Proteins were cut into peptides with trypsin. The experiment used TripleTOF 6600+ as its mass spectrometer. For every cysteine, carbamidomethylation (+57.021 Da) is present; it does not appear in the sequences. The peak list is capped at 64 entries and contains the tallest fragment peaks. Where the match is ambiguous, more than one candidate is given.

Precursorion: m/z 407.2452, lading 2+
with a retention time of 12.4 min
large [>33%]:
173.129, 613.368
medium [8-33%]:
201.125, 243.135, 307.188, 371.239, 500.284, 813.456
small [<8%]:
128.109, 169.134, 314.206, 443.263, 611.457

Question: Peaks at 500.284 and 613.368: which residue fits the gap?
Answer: Spacing 113.084 -> leucine or isoleucine (L/I), residue mass 113.084.

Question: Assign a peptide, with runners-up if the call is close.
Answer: SIIEPVR (confidence 95%)

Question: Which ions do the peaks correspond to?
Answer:
371.239 y3 +PVR
500.284 y4 +E
613.368 y5 +I
307.188 y5 2+
201.125 b2 +SI
314.206 b3 +I
173.129 a2
243.135 int(IE)

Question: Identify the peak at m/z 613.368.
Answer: m/z 613.368 corresponds to y5, i.e. the last 5 residues (IEPVR), charge 1+.

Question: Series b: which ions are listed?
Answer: b2 and b3.

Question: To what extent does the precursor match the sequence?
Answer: The theoretical m/z is 407.2451, which gives an error of +0.3 ppm.

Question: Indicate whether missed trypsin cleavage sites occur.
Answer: Count: 0.